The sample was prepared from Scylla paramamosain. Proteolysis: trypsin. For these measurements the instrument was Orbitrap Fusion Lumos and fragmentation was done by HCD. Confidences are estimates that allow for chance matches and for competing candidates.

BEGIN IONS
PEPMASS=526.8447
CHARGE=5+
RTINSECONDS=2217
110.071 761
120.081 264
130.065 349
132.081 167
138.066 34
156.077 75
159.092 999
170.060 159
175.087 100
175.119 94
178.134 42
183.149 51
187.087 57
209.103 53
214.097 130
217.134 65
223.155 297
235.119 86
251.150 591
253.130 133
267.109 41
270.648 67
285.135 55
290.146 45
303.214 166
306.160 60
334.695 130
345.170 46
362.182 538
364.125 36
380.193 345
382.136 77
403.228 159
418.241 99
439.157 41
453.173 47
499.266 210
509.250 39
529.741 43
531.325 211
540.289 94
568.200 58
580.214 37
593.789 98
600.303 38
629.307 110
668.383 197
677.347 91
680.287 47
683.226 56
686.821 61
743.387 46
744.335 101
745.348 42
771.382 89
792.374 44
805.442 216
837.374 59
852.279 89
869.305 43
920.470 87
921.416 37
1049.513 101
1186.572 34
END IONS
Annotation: 303.214 [y2], 418.241 [y3], 531.325 [y4], 668.383 [y5], 334.695 [y5 2+], 805.442 [y6], 403.228 [y6 2+], 920.470 [y7], 1049.513 [y8], 1186.572 [y9], 593.789 [y9 2+], 629.307 [y10 2+], 686.821 [y11 2+], 744.335 [y12 2+], 837.374 [y13 2+], 251.150 [b2], 380.193 [b3], 771.382 [b6], 921.416 [y14-H2O 2+], 362.182 [b3-H2O], 509.250 [b4-H2O], 223.155 [a2], 743.387 [a6], 209.103 [int AH], 267.109 [int HE], 364.125 [int HED-H2O], 382.136 [int HED], 439.157 [int DDAH], 453.173 [int DAHE], 110.071 [immonium H], 120.081 [immonium F], 159.092 [immonium W]
Likeliest peptide: HLEFPFWWDDAHEDHHIDRK
Conf.: 99%
Elemental formula: C122H160N34O33
Monoisotopic mass: 2629.1887 Da
Share of listed intensity explained: 69%
Cleavages seen: 15 of 19
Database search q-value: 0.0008
Order taken from the database: H1-L2, F4-F6, R19-K20